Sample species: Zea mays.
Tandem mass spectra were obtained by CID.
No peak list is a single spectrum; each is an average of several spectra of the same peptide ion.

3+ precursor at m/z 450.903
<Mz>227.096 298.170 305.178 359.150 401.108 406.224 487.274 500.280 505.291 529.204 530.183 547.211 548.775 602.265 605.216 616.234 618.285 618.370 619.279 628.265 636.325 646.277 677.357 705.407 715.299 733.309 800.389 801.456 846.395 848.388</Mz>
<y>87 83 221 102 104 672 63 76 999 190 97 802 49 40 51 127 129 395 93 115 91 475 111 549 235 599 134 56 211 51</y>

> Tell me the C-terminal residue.
Lysine, symbol K.

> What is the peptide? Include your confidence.
#1 KN[Deamidated]GMDVSIVTSAK - 99%

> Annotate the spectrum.
305.178 y3, 406.224 y4, 505.291 y5, 618.370 y6, 705.407 y7, 547.211 b5, 646.277 b6, 733.309 b7, 846.395 b8, 529.204 b5-H2O, 530.183 b5-NH3, 628.265 b6-H2O, 715.299 b7-H2O, 618.285 a6, 619.279 a6 M+1

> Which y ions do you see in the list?
y3, y4, y5, y6 and y7.

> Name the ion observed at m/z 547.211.
m/z 547.211 is due to b5, that is, the first 5 residues (KNGMD), charge 1+.

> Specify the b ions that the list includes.
b5, b6, b7 and b8.